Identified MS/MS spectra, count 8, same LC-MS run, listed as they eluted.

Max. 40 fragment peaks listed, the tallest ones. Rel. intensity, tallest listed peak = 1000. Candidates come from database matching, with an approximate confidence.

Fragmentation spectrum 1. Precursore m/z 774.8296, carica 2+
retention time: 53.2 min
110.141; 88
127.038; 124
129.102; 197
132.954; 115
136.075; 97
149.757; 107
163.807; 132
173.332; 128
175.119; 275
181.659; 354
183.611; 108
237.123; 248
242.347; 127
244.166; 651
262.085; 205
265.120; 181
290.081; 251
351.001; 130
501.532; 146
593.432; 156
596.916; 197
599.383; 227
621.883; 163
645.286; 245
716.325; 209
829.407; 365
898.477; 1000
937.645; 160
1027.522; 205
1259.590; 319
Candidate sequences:
1. C[+57.0215]ESDDILAGNDDPK [90%]
Calculated mass: 1547.6410 Da; Cleavages seen: 5 of 13; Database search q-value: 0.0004; Organism: Mycobacterium tuberculosis; Order not fixed by the main ion series: C1-E2, S3-I6, G9-D12, P13-K14
Labelled peaks: y2 at 244.166 | y6 at 645.286 | y7 at 716.325 | y8 at 829.407 | y12 at 1259.590 | b2 at 290.081 | y1-H2O at 129.102 | a2 at 262.085

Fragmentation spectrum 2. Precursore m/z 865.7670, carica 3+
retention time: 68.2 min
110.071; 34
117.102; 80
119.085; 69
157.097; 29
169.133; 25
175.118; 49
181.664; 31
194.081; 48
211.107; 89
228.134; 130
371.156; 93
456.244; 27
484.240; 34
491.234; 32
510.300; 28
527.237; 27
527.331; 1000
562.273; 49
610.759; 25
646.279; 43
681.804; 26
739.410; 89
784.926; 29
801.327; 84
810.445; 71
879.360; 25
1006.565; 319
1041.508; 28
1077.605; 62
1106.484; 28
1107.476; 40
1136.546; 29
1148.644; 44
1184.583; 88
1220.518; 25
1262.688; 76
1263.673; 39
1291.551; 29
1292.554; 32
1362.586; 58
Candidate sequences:
1. VQPSADLSDDPAHNAAPVAPDPGVVR [90%]
Calculated mass: 2594.2725 Da; Cleavages seen: 9 of 25; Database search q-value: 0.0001; Organism: Mycobacterium tuberculosis; Order not fixed by the main ion series: V1-Q2, P3-H13, P17-V18, P20-D21, P22-V25
Labelled peaks: y1 at 175.118 | y5 at 527.331 | y7 at 739.410 | y8 at 810.445 | y10 at 1006.565 | y11 at 1077.605 | y12 at 1148.644 | y13 at 1262.688 | y24++ at 1184.583 | b2 at 228.134 | y5-NH3 at 510.300 | b2-NH3 at 211.107 | int. GV at 157.097 | int. PSAD at 371.156 | int. PSADL at 484.240 | int. PAHNA at 491.234 | int. PAHNAA at 562.273 | imm(H) at 110.071

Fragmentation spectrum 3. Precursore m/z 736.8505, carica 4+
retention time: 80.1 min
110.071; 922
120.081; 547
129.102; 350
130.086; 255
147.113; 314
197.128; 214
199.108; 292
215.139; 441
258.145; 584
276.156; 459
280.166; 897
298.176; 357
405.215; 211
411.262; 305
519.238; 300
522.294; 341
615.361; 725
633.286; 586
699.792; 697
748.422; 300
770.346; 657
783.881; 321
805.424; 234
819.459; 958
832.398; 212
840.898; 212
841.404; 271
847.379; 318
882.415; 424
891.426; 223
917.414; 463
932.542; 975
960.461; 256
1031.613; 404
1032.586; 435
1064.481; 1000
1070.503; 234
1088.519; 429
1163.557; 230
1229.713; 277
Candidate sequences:
1. EAAHQYFLQHVNQNTVFFHNQDEK [99%]
Calculated mass: 2943.3689 Da; Cleavages seen: 13 of 23; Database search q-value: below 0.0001; Organism: Mycobacterium tuberculosis; Order not fixed by the main ion series: E1-F7, H10-Q13, Q21-D22
Labelled peaks: y1 at 147.113 | y2 at 276.156 | y4 at 519.238 | y5 at 633.286 | y6 at 770.346 | y7 at 917.414 | y8 at 1064.481 | y9 at 1163.557 | b7 at 847.379 | b8 at 960.461 | b9 at 1088.519 | b13++ at 783.881 | b14++ at 840.898 | b15++ at 891.426 | y1-H2O at 129.102 | y1-NH3 at 130.086 | y2-H2O at 258.145 | b9-H2O at 1070.503 | b15-H2O++ at 882.415 | imm(H) at 110.071 | imm(F) at 120.081 | b14++ iso1 at 841.404
Probable co-eluting peptide: ELPTVIANSTTVVK [z=2] - y7 at 748.422 | y8 at 819.459 | y9 at 932.542 | y10 at 1031.613 | y12 at 1229.713

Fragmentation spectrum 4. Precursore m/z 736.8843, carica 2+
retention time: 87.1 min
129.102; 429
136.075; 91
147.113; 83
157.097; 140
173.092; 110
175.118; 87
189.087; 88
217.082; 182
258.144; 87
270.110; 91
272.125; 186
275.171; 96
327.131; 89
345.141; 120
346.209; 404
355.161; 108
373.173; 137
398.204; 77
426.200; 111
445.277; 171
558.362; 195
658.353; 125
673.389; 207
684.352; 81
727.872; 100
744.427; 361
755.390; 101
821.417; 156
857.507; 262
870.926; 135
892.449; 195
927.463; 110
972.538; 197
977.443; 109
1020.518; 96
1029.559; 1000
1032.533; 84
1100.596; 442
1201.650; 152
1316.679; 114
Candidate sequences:
1. GVDTAGDLADLVAQK [99%]
Calculated mass: 1471.7518 Da; Cleavages seen: 13 of 14; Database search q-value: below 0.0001; Organism: Mycobacterium tuberculosis; Order not fixed by the main ion series: G1-V2
Labelled peaks: y1 at 147.113 | y2 at 275.171 | y3 at 346.209 | y4 at 445.277 | y5 at 558.362 | y6 at 673.389 | y7 at 744.427 | y8 at 857.507 | y9 at 972.538 | y10 at 1029.559 | y11 at 1100.596 | y12 at 1201.650 | y13 at 1316.679 | b2 at 157.097 | b3 at 272.125 | b4 at 373.173 | y2-NH3 at 258.144 | b4-H2O at 355.161 | b5-H2O at 426.200 | a2 at 129.102 | p-H2O++ at 727.872 | int. TA at 173.092 | int. DT-CO at 189.087 | int. DT at 217.082 | int. DTAG at 345.141

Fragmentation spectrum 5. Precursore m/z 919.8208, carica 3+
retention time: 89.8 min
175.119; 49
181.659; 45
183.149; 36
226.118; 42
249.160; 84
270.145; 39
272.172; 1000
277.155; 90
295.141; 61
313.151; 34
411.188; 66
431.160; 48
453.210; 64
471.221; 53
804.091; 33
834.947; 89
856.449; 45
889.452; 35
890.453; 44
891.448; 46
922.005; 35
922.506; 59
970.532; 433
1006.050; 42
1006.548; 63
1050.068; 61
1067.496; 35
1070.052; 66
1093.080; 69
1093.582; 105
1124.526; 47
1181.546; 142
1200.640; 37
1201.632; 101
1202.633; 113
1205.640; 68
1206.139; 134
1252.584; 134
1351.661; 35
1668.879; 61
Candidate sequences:
1. LYAPGASSAPPPAPGRPSAQVWLVDPR [90%]
Calculated mass: 2756.4398 Da; Cleavages seen: 8 of 26; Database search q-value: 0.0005; Organism: Mycobacterium tuberculosis; Order not fixed by the main ion series: L1-Y2, P4-A6, P11-D25
Labelled peaks: y1 at 175.119 | y2 at 272.172 | y17++ at 922.005 | y18++ at 970.532 | y19++ at 1006.050 | y21++ at 1093.080 | y24++ at 1205.640 | y24+++ at 804.091 | b2 at 277.155 | a2 at 249.160 | int. APG at 226.118 | int. PGAS at 313.151 | int. PGASSA at 471.221 | y17++ iso1 at 922.506 | y19++ iso1 at 1006.548 | y21++ iso1 at 1093.582 | y24++ iso1 at 1206.139
Probable co-eluting peptide: SISISVAGGGGGFGAAGGFGGR [z=2] - y14 at 1124.526 | y15 at 1181.546 | y16 at 1252.584 | y17 at 1351.661

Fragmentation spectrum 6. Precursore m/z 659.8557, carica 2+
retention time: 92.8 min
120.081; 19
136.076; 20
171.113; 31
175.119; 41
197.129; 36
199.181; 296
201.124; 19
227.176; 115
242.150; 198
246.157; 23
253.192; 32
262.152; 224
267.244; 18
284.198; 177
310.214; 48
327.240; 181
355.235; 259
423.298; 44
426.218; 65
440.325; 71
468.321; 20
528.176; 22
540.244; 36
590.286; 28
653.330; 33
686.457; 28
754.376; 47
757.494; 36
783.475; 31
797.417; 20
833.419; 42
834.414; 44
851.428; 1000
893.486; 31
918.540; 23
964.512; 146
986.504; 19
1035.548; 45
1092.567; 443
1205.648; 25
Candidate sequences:
1. ILSTMDALIDAR [90%]
Calculated mass: 1317.6962 Da; Cleavages seen: 3 of 11; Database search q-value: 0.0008; Organism: Mycobacterium tuberculosis; Order not fixed by the main ion series: S3-D10
Labelled peaks: y1 at 175.119 | y2 at 246.157 | b2 at 227.176 | a2 at 199.181
Probable co-eluting peptide: LLGALPTLYDSR [z=2] - y2 at 262.152 | b3 at 284.198 | b4 at 355.235 | b5 at 468.321 | y4 at 540.244 | y5 at 653.330 | y6 at 754.376 | y7 at 851.428 | y8 at 964.512 | y9 at 1035.548 | y10 at 1092.567 | y11 at 1205.648

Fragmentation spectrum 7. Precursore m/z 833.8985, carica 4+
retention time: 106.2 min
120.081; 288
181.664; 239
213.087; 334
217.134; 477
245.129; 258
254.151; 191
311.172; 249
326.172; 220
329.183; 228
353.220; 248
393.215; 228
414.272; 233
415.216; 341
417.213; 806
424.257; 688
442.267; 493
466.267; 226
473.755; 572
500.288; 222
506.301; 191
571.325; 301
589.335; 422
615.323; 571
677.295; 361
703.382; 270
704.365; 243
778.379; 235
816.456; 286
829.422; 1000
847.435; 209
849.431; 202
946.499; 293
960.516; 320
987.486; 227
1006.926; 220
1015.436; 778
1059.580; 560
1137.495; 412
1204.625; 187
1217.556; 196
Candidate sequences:
1. VPDGIDVHLLPFPDLADDDADDSAPHETAFK [90%]
Calculated mass: 3331.5521 Da; Cleavages seen: 8 of 30; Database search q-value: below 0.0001; Organism: Mycobacterium tuberculosis; Order not fixed by the main ion series: V1-H8, P11-F12, P13-A20, S23-A24, P25-E27, T28-K31
Labelled peaks: y4 at 466.267 | y7 at 829.422 | y7++ at 415.216 | y9 at 987.486 | y11 at 1217.556 | y19++ at 1015.436 | y19+++ at 677.295 | y21++ at 1137.495 | b8++ at 417.213 | b9 at 946.499 | b9++ at 473.755 | b10 at 1059.580 | y19-NH3++ at 1006.926 | int. PD at 213.087 | int. PF-CO at 217.134 | int. PF at 245.129 | int. PDL at 326.172 | imm(F) at 120.081

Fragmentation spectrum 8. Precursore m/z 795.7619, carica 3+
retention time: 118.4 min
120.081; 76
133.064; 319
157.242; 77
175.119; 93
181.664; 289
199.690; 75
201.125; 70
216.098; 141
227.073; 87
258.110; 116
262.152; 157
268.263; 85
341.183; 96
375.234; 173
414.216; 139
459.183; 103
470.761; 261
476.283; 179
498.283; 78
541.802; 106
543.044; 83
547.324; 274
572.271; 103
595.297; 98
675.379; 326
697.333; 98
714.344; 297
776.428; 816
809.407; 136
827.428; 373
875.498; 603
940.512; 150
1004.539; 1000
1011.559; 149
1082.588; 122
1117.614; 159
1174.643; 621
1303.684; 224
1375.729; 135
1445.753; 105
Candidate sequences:
1. SQNELAALLAAEGIEVTQATLSR [99%]
Calculated mass: 2384.2547 Da; Cleavages seen: 19 of 22; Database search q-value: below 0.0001; Organism: Mycobacterium tuberculosis; Order not fixed by the main ion series: S1-Q2, N3-E4
Labelled peaks: y1 at 175.119 | y2 at 262.152 | y3 at 375.234 | y4 at 476.283 | y5 at 547.324 | y6 at 675.379 | y7 at 776.428 | y8 at 875.498 | y9 at 1004.539 | y10 at 1117.614 | y11 at 1174.643 | y12 at 1303.684 | y14 at 1445.753 | b2 at 216.098 | b4 at 459.183 | b5 at 572.271 | b7 at 714.344 | b8 at 827.428 | b9 at 940.512 | b10 at 1011.559 | b11 at 1082.588 | b8-H2O at 809.407 | int. VT at 201.125 | int. AEG at 258.110

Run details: The biological material was derived from Mycobacterium tuberculosis H37Rv. Proteins were cut into peptides with trypsin. Measured on Orbitrap Eclipse.